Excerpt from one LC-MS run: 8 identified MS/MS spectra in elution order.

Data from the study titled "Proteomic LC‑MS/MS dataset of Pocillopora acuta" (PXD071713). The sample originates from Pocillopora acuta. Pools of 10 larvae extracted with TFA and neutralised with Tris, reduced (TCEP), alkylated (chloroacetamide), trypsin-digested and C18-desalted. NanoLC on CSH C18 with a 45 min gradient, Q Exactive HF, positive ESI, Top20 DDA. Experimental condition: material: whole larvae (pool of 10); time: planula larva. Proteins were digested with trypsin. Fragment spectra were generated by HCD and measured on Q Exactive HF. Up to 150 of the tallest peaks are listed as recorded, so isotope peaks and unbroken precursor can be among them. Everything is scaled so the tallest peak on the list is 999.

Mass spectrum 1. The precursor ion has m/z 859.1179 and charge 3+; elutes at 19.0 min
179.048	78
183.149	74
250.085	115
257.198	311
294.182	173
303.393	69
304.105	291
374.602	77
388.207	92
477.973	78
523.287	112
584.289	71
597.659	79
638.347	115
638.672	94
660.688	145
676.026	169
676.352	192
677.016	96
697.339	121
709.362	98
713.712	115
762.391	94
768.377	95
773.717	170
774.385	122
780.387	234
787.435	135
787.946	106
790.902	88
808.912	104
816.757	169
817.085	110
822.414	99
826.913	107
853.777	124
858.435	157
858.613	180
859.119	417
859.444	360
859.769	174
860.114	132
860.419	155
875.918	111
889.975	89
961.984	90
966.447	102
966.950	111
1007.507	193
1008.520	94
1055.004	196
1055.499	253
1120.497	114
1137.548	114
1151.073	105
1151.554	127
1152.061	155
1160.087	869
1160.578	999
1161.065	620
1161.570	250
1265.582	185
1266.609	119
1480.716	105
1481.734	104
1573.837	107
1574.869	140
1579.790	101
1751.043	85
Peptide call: KKPINANTEVSKEENIQETQFK [0.90]
Interpreted peaks: y2 = 294.182 | y4 = 523.287 | y6 = 780.387 | y8 = 1007.507 | y10 = 1265.582 | y11^2 = 697.339 | y12 = 1480.716 | y13 = 1579.790 | y18^2 = 1055.004 | y20^2 = 1160.087 | y20^3 = 773.717 | b2 = 257.198 | y6-18 = 762.391 | y20-18^2 = 1151.073 | y20-17^2 = 1151.554 | b16-17^2 = 889.975 | precursor^3 = 859.119 | y18^2+i = 1055.499 | y20-17^2+i = 1152.061

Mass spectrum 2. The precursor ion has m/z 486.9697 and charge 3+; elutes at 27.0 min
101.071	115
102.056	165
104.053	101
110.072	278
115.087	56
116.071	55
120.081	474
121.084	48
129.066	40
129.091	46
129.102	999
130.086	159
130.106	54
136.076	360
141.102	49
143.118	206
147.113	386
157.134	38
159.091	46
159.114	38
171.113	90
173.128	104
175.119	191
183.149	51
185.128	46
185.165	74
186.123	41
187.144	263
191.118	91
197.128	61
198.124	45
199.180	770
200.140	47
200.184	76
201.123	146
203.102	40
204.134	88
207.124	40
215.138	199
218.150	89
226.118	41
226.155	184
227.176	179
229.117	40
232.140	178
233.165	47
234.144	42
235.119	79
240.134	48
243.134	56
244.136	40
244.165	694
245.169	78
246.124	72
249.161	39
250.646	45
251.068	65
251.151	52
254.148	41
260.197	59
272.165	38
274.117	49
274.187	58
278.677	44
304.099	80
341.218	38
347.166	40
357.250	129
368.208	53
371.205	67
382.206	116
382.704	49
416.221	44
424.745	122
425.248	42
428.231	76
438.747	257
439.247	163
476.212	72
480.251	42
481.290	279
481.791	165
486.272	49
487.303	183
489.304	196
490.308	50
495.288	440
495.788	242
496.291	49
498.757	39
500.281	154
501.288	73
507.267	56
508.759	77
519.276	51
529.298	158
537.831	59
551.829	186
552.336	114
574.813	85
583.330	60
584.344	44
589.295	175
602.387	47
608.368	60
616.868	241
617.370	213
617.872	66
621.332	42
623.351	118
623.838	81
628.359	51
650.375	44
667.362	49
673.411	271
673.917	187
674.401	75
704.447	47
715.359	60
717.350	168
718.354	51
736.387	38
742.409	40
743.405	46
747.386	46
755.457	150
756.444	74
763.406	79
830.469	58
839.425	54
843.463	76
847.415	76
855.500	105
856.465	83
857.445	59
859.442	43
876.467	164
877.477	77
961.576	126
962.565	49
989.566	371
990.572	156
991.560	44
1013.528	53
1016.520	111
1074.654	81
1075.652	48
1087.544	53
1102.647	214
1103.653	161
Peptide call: ILFRPQPHILPK [0.99]
Interpreted peaks: y1 = 147.113 | y2 = 244.165 | y3 = 357.250 | y6 = 704.447 | y10^2 = 616.868 | y11^2 = 673.411 | b2 = 227.176 | b6 = 755.457 | b8 = 989.566 | b8^2 = 495.288 | b9 = 1102.647 | b9^2 = 551.829 | b10^2 = 608.368 | y1-18 = 129.102 | y1-17 = 130.086 | y2-18 = 226.155 | a2 = 199.180 | a8 = 961.576 | a9 = 1074.654 | precursor-17^3 = 481.290 | immonium Q = 101.071 | immonium H = 110.072 | immonium F = 120.081 | immonium F+i = 121.084 | y1-18+i = 130.106 | a2+i = 200.184 | y2+i = 245.169 | b8^2+i = 495.788 | b8^2+2i = 496.291 | y10^2+i = 617.370 | y10^2+2i = 617.872 | y11^2+i = 673.917 | b8+i = 990.572 | a9+i = 1075.652 | b9+i = 1103.653

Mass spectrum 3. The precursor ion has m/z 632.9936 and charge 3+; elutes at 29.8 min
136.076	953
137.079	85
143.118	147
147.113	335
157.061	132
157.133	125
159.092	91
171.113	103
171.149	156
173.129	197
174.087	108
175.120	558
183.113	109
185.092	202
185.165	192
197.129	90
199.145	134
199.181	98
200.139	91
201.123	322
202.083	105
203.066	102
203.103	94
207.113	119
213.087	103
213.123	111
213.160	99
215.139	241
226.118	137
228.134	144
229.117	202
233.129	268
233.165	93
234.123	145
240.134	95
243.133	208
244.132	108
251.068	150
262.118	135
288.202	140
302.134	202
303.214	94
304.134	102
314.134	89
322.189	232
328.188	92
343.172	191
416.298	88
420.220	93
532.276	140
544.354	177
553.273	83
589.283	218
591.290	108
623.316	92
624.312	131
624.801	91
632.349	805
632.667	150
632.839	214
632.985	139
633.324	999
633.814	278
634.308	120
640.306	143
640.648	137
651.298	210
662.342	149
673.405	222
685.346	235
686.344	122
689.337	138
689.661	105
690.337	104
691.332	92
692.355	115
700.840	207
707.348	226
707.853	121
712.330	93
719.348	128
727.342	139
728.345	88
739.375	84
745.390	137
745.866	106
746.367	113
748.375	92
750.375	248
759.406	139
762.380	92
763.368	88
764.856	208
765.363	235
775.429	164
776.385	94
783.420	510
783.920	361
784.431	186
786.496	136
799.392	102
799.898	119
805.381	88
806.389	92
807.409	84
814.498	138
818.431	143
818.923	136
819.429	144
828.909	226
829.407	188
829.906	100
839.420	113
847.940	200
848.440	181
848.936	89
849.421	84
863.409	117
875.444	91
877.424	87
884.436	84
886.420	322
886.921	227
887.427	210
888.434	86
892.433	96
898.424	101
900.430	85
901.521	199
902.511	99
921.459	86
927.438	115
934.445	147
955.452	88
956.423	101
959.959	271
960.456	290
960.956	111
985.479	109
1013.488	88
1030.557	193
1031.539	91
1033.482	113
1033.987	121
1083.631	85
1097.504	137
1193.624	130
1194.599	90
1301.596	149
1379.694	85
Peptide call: TTEPVRDLPENIDELR [0.99]
Interpreted peaks: y1 = 175.120 | y2 = 288.202 | y4 = 532.276 | y6 = 759.406 | y8 = 985.479 | y11^2 = 685.346 | y13^2 = 783.420 | y14^2 = 847.940 | b2 = 203.103 | b7 = 799.392 | b14^2 = 805.381 | y14-17^2 = 839.420 | b2-18 = 185.092 | b3-18 = 314.134 | y13^2+i = 783.920 | y14^2+i = 848.440 | y14^2+2i = 848.936
Probably mixed in: SDVVVVGFYADKESDAAK, charge 3, m/z 633.98; its peaks: y1 = 147.113 | b2 = 203.066 | b3 = 302.134 | y8 = 863.409 | y9 = 934.445 | y12 = 1301.596

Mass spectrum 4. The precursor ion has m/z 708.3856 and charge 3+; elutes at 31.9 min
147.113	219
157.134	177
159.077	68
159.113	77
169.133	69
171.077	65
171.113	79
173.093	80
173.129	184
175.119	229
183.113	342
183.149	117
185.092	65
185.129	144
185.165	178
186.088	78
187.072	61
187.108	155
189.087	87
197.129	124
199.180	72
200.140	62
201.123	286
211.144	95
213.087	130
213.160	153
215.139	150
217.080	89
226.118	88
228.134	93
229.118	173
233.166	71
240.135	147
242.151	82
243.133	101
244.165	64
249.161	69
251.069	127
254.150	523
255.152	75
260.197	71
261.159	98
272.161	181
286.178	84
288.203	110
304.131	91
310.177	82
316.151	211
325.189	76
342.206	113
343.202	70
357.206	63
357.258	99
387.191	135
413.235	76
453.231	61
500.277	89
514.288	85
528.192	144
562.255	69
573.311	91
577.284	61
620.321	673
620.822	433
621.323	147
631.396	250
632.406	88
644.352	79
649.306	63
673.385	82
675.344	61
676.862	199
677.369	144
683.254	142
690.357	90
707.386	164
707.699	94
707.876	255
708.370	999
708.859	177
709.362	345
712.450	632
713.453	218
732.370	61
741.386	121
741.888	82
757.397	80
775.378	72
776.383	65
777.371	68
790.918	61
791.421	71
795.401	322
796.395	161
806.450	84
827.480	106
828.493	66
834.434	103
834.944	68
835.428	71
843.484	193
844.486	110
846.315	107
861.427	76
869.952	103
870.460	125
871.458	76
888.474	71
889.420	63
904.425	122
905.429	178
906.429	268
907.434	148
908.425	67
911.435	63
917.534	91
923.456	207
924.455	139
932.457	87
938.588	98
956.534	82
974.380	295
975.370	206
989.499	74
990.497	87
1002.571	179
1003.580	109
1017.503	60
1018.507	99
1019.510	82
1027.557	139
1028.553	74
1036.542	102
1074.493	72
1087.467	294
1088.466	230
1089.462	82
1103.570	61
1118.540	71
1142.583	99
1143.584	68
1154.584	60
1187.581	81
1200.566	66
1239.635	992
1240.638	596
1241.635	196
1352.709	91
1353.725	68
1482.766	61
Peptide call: VTAIASVELPDAEDPKNVVR [0.99]
Interpreted peaks: y1 = 175.119 | y6 = 712.450 | y7 = 827.480 | y9 = 1027.557 | y9^2 = 514.288 | y10 = 1142.583 | y11 = 1239.635 | y11^2 = 620.321 | y12 = 1352.709 | y12^2 = 676.862 | y13^2 = 741.386 | y14^2 = 790.918 | y15^2 = 834.434 | y16^2 = 869.952 | b2 = 201.123 | b3 = 272.161 | b2-18 = 183.113 | b3-18 = 254.150 | a2 = 173.129 | a3 = 244.165 | internal TAI = 286.178 | internal SVE = 316.151 | internal VEL = 342.206 | internal ASVE = 387.191 | internal PDAED = 528.192 | b3-18+i = 255.152 | y11^2+i = 620.822 | y11^2+2i = 621.323 | y12^2+i = 677.369 | y6+i = 713.453 | y13^2+i = 741.888 | y14^2+i = 791.421 | y16^2+i = 870.460 | y9+i = 1028.553 | y10+i = 1143.584 | y11+i = 1240.638 | y11+2i = 1241.635

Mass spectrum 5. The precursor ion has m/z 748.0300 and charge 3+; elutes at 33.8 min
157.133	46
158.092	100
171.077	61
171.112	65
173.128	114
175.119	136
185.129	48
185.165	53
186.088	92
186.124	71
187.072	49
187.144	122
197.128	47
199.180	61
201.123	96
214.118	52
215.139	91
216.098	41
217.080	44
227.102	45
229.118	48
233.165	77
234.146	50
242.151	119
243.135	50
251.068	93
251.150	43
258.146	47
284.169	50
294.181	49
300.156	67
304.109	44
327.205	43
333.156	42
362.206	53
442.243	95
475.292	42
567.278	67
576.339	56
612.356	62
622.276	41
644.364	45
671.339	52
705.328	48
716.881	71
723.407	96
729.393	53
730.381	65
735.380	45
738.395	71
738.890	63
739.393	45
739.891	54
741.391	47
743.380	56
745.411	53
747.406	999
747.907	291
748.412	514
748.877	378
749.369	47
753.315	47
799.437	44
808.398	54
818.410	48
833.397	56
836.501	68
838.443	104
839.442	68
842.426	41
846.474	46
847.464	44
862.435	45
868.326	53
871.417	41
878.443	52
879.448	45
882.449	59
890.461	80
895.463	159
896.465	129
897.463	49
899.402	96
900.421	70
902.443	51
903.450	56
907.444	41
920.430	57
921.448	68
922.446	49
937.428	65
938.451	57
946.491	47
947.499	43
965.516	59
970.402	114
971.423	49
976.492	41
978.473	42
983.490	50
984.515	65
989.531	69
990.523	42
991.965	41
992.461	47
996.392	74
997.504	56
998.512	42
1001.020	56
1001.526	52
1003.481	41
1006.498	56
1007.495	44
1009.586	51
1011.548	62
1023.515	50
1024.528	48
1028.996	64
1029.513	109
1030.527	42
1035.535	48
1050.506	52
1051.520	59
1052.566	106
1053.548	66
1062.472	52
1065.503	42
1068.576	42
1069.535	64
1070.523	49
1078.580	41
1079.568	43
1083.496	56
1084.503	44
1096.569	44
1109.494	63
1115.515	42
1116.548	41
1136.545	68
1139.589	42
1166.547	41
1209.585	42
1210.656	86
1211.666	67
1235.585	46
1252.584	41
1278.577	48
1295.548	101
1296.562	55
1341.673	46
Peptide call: NATDERDM[Oxidation]LQSELFTLQSK [0.90]
Interpreted peaks: y2 = 234.146 | y3 = 362.206 | y4 = 475.292 | y5 = 576.339 | y6 = 723.407 | y7 = 836.501 | y9 = 1052.566 | y16^2 = 978.473 | y17^2 = 1028.996 | b2 = 186.088 | b9 = 1062.472 | y9-17 = 1035.535 | a2 = 158.092

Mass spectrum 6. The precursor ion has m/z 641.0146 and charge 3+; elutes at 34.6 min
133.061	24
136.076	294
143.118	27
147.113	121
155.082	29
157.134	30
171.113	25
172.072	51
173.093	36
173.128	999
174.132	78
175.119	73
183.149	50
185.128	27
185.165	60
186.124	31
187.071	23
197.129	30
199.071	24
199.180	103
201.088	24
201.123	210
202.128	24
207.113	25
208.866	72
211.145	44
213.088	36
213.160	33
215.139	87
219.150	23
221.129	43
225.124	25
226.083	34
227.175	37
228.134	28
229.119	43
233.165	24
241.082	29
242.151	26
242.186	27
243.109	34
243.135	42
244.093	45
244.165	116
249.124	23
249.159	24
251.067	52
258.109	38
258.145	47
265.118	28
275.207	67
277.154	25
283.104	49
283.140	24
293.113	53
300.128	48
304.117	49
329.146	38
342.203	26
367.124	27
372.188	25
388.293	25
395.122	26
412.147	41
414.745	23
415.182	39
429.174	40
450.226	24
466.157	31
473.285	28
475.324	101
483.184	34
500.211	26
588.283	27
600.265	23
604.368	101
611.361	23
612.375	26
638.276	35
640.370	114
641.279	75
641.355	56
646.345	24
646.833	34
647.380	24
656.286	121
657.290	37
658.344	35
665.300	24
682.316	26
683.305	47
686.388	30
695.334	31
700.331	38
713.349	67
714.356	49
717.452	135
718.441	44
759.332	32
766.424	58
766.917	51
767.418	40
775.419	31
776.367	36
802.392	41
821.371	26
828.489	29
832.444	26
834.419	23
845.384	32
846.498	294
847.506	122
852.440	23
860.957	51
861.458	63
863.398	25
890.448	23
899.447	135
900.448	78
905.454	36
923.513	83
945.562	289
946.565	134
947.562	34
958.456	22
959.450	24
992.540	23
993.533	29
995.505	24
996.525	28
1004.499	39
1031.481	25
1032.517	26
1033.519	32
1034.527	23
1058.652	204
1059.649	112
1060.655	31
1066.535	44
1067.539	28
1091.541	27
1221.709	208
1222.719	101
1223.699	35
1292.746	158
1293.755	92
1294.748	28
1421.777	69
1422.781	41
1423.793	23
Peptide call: SLGNQEAYLVEIESLKK [0.99]
Interpreted peaks: y1 = 147.113 | y2 = 275.207 | y3 = 388.293 | y4 = 475.324 | y5 = 604.368 | y6 = 717.452 | y7 = 846.498 | y8 = 945.562 | y8^2 = 473.285 | y9 = 1058.652 | y10 = 1221.709 | y10^2 = 611.361 | y11 = 1292.746 | y12 = 1421.777 | y13^2 = 775.419 | y14^2 = 832.444 | y15^2 = 860.957 | b2 = 201.123 | b3 = 258.145 | b4 = 372.188 | b7 = 700.331 | b8 = 863.398 | y7-18 = 828.489 | y7-18^2 = 414.745 | y13-18^2 = 766.424 | y15-17^2 = 852.440 | b7-18 = 682.316 | b7-17 = 683.305 | b8-18 = 845.384 | b9-18 = 958.456 | b9-17 = 959.450 | a2 = 173.128 | internal LG-28 = 143.118 | internal LG = 171.113 | internal GN = 172.072 | internal EA-28 = 173.093 | internal LV-28 = 185.165 | internal EA = 201.088 | internal LV = 213.160 | internal EI-28 = 215.139 | internal EI-18 = 225.124 | internal VE = 229.119 | internal LK = 242.186 | internal NQ = 243.109 | internal EI = 243.135 | internal YL-28 = 249.159 | internal QE = 258.109 | internal YL = 277.154 | internal GNQ = 300.128 | internal QEA = 329.146 | internal LVE = 342.203 | internal GNQE = 429.174 | immonium Y = 136.076 | a2+i = 174.132 | b2+i = 202.128 | y7+i = 847.506 | y15^2+i = 861.458 | y8+i = 946.565 | y8+2i = 947.562 | y9+i = 1059.649 | y9+2i = 1060.655 | y10+i = 1222.719 | y11+i = 1293.755 | y11+2i = 1294.748 | y12+i = 1422.781 | y12+2i = 1423.793

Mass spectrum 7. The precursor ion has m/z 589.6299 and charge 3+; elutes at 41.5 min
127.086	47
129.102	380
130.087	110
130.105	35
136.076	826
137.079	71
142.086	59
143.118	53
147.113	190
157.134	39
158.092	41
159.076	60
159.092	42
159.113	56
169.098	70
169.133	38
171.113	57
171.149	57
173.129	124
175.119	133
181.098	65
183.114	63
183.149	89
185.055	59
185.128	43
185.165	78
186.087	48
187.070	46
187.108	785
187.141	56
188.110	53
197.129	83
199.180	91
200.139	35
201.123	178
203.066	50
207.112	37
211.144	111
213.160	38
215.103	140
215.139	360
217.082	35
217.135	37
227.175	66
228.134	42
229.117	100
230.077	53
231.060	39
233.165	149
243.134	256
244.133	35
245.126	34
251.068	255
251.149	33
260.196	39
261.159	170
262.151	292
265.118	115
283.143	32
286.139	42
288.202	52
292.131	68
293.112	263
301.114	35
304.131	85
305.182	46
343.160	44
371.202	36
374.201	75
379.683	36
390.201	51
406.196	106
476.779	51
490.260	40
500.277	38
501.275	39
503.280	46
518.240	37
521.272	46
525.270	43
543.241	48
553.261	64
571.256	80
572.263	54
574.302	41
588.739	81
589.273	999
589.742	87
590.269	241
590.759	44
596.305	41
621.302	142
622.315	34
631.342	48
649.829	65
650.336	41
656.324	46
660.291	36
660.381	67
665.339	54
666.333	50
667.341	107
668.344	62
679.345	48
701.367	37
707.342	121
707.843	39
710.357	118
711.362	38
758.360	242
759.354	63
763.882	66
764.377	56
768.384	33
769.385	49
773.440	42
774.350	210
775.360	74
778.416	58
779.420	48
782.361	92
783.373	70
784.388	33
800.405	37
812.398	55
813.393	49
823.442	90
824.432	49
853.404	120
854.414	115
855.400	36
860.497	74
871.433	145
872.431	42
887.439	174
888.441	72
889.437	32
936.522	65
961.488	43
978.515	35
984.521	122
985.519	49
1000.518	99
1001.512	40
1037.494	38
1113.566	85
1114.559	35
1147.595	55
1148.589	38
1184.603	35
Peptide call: DVYELFLINAAM[Oxidation]HSK [0.90]
Interpreted peaks: y1 = 147.113 | y3 = 371.202 | y4 = 518.240 | y7 = 774.350 | y8 = 887.439 | y9 = 1000.518 | y10 = 1147.595 | y10^2 = 574.302 | b2 = 215.103 | y1-18 = 129.102 | y1-17 = 130.087 | y5-18 = 571.256 | y5-18^2 = 286.139 | y7-64 = 710.357 | y8-64 = 823.442 | y9-64 = 936.522 | y13-17^2 = 768.384 | b13-18^2 = 758.360 | a2 = 187.108 | internal ELF = 390.201 | internal YEL = 406.196 | immonium Y = 136.076 | y1-18+i = 130.105 | immonium Y+i = 137.079 | a2+i = 188.110 | y5-18+i = 572.263 | y7-64+i = 711.362 | y8+i = 888.441 | y8+2i = 889.437 | y10+i = 1148.589
Probably mixed in: YQPLYFVADSFQSAK, charge 3, m/z 588.63; its peaks: b2 = 292.131 | y3 = 305.182 | y6 = 667.341 | b6 = 812.398 | y8 = 853.404

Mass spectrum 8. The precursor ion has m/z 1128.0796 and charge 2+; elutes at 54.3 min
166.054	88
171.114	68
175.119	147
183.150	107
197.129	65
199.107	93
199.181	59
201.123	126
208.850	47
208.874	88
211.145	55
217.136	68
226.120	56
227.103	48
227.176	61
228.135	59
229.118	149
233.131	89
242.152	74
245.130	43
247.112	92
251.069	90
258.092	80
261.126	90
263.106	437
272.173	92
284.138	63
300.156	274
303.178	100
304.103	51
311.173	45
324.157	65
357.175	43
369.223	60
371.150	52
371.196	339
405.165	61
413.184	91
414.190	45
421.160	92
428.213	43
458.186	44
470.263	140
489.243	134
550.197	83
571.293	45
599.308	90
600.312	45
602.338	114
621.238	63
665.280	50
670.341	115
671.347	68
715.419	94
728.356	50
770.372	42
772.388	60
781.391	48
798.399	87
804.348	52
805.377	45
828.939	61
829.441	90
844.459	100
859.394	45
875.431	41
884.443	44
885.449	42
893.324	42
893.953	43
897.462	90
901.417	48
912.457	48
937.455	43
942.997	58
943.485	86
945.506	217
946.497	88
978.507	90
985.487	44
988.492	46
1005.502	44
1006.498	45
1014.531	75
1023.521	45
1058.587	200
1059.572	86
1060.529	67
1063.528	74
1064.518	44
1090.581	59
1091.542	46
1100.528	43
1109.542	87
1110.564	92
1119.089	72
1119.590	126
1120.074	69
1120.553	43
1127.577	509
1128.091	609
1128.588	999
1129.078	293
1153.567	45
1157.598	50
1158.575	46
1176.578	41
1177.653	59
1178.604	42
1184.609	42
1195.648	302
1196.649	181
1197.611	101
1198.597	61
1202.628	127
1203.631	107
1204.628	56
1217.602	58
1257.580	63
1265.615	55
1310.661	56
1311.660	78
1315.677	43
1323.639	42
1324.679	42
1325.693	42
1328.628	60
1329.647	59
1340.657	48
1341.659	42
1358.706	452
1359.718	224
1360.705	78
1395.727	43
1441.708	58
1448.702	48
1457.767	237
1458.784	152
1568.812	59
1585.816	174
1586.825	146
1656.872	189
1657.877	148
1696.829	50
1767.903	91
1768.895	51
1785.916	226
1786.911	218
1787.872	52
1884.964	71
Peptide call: DIAAVEAQVYHLTELLGEQR [0.90]
Interpreted peaks: y1 = 175.119 | y2 = 303.178 | y4 = 489.243 | y6 = 715.419 | y7 = 844.459 | y8 = 945.506 | y9 = 1058.587 | y10 = 1195.648 | y11 = 1358.706 | y12 = 1457.767 | y13 = 1585.816 | y14 = 1656.872 | y14^2 = 828.939 | y15 = 1785.916 | y16 = 1884.964 | y16^2 = 942.997 | y17^2 = 978.507 | b2 = 229.118 | b3 = 300.156 | b4 = 371.196 | b5 = 470.263 | b6 = 599.308 | b7 = 670.341 | b8 = 798.399 | b9 = 897.462 | b10 = 1060.529 | b11 = 1197.611 | b12 = 1310.661 | y10-18 = 1177.653 | y10-17 = 1178.604 | y13-17 = 1568.812 | y15-18 = 1767.903 | y15-18^2 = 884.443 | y18-17^2 = 1005.502 | a2 = 201.123 | precursor-18^2 = 1119.089 | precursor-17^2 = 1119.590 | precursor^2 = 1128.091 | internal AV = 171.114 | internal LL-28 = 199.181 | internal LL = 227.176 | internal QV = 228.135 | internal AAV = 242.152 | internal VEAQ = 428.213 | b6+i = 600.312 | b7+i = 671.347 | y14^2+i = 829.441 | precursor^2+i = 1128.588 | y10+i = 1196.649 | b12+i = 1311.660 | y11+i = 1359.718 | y13+i = 1586.825 | y14+i = 1657.877 | y15-18+i = 1768.895 | y15+i = 1786.911